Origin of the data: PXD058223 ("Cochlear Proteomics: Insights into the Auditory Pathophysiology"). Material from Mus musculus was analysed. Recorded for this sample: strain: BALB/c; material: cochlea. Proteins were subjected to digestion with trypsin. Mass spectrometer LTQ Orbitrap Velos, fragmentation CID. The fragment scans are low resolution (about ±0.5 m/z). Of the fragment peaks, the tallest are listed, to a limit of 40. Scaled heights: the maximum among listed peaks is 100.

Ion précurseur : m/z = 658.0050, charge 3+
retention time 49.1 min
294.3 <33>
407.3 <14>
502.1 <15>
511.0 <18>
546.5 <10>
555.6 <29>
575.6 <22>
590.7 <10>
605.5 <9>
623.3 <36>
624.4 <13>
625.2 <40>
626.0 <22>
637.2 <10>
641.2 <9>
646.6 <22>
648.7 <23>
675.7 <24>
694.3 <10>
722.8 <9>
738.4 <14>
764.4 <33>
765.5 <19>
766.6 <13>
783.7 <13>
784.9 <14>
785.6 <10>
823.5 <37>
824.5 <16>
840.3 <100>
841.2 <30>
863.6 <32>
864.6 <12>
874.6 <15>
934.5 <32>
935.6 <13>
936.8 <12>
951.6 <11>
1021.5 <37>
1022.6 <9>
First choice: (cam)-VHLTDAEKSAVSC(cam)LWAK
Conf.: toss-up, 50%
Other candidates: VH(cam)LTDAEKSAVSC(cam)LWAK, toss-up, 40%
Localization is not certain.
Neutral mass: 1970.993 Da
Ion assignments (top candidate): b2 = 294.3; b3 = 407.3; b10-H2O++ = 546.5; b10++ = 555.6; y10++ = 575.6; b5 = 623.3; b5 isotope = 624.4; b12++ = 648.7; y12++ = 675.7; b6 = 694.3; y6 = 764.4; y6 isotope = 765.5; y14++ = 783.7; b14++ = 784.9; b7 = 823.5; b7 isotope = 824.5; y15++ = 840.3; y7 = 863.6; y7 isotope = 864.6; y8 = 934.5; y8 isotope = 935.6; b8 = 951.6; y9 = 1021.5; y9 isotope = 1022.6